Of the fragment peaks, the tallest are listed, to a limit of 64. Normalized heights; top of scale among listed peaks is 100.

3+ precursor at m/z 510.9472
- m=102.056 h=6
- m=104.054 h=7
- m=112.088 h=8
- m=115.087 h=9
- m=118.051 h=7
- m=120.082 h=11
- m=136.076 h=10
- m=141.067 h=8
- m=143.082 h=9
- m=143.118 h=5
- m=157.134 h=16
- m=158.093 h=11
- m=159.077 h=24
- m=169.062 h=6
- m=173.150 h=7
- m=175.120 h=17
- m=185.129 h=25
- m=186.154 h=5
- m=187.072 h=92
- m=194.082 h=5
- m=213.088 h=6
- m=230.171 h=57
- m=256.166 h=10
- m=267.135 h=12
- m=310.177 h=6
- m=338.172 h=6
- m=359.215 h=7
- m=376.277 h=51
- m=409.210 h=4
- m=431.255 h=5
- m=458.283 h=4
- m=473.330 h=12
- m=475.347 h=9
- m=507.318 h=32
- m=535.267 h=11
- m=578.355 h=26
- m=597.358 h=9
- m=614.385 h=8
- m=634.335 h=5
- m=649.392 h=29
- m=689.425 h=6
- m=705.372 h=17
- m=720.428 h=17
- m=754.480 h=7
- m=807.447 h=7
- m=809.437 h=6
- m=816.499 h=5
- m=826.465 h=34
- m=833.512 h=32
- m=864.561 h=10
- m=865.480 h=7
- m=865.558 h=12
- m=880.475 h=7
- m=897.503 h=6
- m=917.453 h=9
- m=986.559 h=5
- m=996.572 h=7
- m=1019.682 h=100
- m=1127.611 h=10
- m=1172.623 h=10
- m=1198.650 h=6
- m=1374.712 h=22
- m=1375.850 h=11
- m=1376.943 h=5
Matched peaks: {"102.056": "immonium E", "104.054": "immonium M", "112.088": "immonium R-NH3", "158.093": "y_1-NH3", "175.120": "y_1", "230.171": "tag ion", "359.215": "b_1", "458.283": "b_2", "535.267": "y_5", "597.358": "b_3-NH3", "614.385": "b_3", "634.335": "y_6", "705.372": "y_7", "809.437": "b_5-NH3", "826.465": "b_5", "880.475": "b_6-NH3", "897.503": "b_6", "917.453": "y_9", "996.572": "b_7", "1127.611": "b_8", "1172.623": "y_11", "1198.650": "b_9"}
Best hit: [+229.1629]-EVRPDAVMATGR (99%)
Formula: C61[13C]4H112N19[15N]O20S | Calculated mass: 1529.8187 Da | Intensity explained: 27% | Bonds covered: 9 of 11 | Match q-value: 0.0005 | Protein match: Malic enzyme (NAD-binding) (maeA, Q0K6Z3) | Position in protein: 315-326 | Precursor neutral mass: 1529.820 Da | Order not fixed by the main ion series: P4-D5, T10-G11

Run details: The sample under study is from Cupriavidus necator H16. Sample details: strain: H16; material: cells. The proteins had been digested by trypsin. Acquired on Q Exactive. Where isotope peaks gave a fragment's charge, it was converted to its singly charged m/z.